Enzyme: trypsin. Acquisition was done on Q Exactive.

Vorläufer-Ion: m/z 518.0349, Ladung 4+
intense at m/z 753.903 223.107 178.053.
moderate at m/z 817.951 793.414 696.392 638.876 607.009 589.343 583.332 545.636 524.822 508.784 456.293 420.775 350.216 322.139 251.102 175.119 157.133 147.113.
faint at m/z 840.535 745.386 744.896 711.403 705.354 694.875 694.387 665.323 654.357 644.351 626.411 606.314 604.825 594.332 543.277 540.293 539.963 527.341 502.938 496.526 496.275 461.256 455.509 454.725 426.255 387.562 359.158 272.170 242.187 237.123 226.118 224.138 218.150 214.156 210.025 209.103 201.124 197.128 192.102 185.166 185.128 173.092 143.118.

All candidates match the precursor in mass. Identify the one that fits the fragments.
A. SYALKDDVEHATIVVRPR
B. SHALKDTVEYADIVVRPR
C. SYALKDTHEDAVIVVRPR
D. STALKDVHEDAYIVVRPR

Answer: A
Ion matches (b and y): 21 for A, 4 for B, 13 for C and 4 for D.

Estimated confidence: 99%
Assignments: 223.107 is a2 | 753.903 is y13++ | 251.102 is b2 | 456.293 is y8++ | 545.636 is y14+++ | 524.822 is y9++ | 589.343 is y10++ | 817.951 is y14++ | 607.009 is y16+++ | 157.133 is internal AL-CO | 322.139 is b3 | 696.392 is y12++ | 350.216 is y9+++ | 638.876 is y11++ | 583.332 is y15+++ | 175.119 is y1 | 420.775 is y7++ | 455.509 is y16++++ | 502.938 is y13+++ | 185.128 is internal AL | 496.275 is y17++++ | 272.170 is y2 | 496.526 is y17++++ M+1 | 242.187 is internal LK | 173.092 is internal AT | 840.535 is y7 | 744.896 is y13-H2O++ | 359.158 is internal KDD | 527.341 is y4 | 626.411 is y5 | 745.386 is y13-NH3++ | 209.103 is internal HA | 426.255 is y11+++